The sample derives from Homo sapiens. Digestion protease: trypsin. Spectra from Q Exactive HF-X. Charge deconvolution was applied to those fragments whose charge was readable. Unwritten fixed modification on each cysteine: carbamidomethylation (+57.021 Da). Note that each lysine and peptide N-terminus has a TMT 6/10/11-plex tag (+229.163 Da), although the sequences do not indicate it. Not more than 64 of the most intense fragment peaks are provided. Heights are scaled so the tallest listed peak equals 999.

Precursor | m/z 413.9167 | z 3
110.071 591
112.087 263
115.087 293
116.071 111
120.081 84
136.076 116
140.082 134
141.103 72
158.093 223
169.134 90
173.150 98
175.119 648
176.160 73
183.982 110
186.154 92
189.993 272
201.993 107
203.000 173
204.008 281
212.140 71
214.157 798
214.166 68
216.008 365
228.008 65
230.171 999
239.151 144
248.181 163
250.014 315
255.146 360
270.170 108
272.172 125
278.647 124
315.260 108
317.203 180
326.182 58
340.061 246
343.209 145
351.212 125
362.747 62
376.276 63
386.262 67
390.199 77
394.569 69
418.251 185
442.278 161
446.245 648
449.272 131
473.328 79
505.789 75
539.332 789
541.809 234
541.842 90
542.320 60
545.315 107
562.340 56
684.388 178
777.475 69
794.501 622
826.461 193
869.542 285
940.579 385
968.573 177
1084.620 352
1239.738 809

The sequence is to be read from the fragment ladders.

Converting the precursor at m/z 413.9167 (3+) to neutral mass gives 1238.728 Da.

The y series is read from the C-terminus and starts from water plus a proton (19.018):
y1 175.119: +156.101 = R
y2 272.172: +97.053 = P
y3 343.209: +71.037 = A
y4 442.278: +99.069 = V
y5 539.332: +97.054 = P
y7 794.501: +255.169 = maybe R + V; order not shown
Remaining mass between the last y ion and MH+: 445.23 = maybe D + T, or E + S, after taking off the terminal +229.16; order not shown

From a start of one proton (1.007), the b ions read from the N-terminal end:
b1 317.203: +316.196 = S with the terminal +229.16
b2 446.245: +129.042 = E
b3 545.315: +99.070 = V
b(n) 968.573: +423.258 = a gap (residues unknown)
Step from the final b ion to the whole peptide (MH+ - H2O): 253.15 = maybe P + R; order not shown

b 545.315 plus y 539.332 differs from the neutral mass plus two protons by 156.10 = R

The peptide in the match is SEVRPVAPR, at 1238.730 Da by calculation.

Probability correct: 99%
Fragment assignments:
imm(R-17): 112.09
y1-17: 158.09
y1: 175.12
cleaved tag: 230.17
y2-17: 255.15
y5(2+): 270.17
y2: 272.17
b1: 317.20
y3-17: 326.18
y3: 343.21
b4(2+): 351.21
a2: 418.25
y4: 442.28
b2: 446.25
b6(2+): 449.27
y5: 539.33
b3: 545.32
b4-17: 684.39
y7-17: 777.48
y7: 794.50
a7: 940.58
b7: 968.57
parent: 1239.74